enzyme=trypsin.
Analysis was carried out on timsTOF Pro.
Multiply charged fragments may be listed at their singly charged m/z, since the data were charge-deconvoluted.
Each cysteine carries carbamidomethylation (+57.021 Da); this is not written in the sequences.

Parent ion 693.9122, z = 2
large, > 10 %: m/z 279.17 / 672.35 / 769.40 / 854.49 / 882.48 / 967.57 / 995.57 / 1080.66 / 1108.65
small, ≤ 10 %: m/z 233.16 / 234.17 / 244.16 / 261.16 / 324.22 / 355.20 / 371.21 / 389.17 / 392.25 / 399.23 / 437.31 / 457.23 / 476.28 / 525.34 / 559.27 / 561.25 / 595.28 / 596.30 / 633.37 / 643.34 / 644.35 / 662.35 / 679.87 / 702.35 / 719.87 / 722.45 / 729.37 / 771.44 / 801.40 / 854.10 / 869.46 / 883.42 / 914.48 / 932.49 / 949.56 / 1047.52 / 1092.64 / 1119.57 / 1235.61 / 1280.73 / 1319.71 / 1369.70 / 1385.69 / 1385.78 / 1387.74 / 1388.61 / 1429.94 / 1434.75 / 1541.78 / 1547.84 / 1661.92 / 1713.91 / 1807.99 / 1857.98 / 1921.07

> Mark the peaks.
y2 +FL = 279.17; y3 +I = 392.25; b3 +LRE = 399.23; b4 +C = 559.27; b5 +L = 672.35; b6 +P = 769.40; b7 +L = 882.48; b8 +I = 995.57; b9 +I = 1108.65; y2-H2O = 261.16; a5 = 644.35; a7 = 854.49; a8 = 967.57; a9 = 1080.66; internal LPL = 324.22; internal LPLI = 437.31

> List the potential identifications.
LRECLPLIIFL (99%)

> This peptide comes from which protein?
Small ribosomal subunit protein eS4 (Rps4x, P62702), residues 38 to 48.

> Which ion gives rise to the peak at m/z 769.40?
The peak at m/z 769.40 is b6: the first 6 residues (LRECLP), charge 1+.

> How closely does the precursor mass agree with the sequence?
The error is -0.5 ppm relative to the theoretical m/z of 693.9125.